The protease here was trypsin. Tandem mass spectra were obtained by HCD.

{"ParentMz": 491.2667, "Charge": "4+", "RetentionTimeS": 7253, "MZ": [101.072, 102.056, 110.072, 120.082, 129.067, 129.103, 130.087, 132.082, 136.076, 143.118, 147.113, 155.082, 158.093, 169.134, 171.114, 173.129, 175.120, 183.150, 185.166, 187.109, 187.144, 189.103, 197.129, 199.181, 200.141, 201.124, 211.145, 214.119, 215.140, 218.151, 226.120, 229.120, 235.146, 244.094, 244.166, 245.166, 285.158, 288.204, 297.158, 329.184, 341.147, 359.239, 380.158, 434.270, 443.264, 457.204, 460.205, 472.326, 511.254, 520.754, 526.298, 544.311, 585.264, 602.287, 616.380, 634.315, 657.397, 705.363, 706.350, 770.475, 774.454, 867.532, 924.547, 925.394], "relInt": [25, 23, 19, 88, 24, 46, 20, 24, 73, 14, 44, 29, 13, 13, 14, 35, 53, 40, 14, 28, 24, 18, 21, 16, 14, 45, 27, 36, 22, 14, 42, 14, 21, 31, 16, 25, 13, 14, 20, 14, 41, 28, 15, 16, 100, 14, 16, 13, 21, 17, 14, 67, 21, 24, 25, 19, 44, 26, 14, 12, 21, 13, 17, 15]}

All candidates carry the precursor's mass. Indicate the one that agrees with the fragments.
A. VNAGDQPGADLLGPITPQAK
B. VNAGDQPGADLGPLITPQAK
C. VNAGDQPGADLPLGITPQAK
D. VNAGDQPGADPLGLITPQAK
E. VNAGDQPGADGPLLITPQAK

Pick B, VNAGDQPGADLGPLITPQAK. b and y ions matched in the spectrum: 11 for A, 14 for B, 11 for C, 11 for D and 11 for E.

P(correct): 99%
Annotation:
147.113 → y1
218.151 → y2
443.264 → y4
544.311 → y5
657.397 → y6
770.475 → y7
867.532 → y8
434.270 → y8^2+
924.547 → y9
214.119 → b2
285.158 → b3
457.204 → b5
585.264 → b6
925.394 → b10
129.103 → y1-18
130.087 → y1-17
200.141 → y2-18
201.124 → y2-17
329.184 → y3-17
526.298 → y5-18
226.120 → internal PGA
244.094 → internal AGD
297.158 → internal PQA
341.147 → internal DQP
511.254 → internal PGADLG
101.072 → immonium Q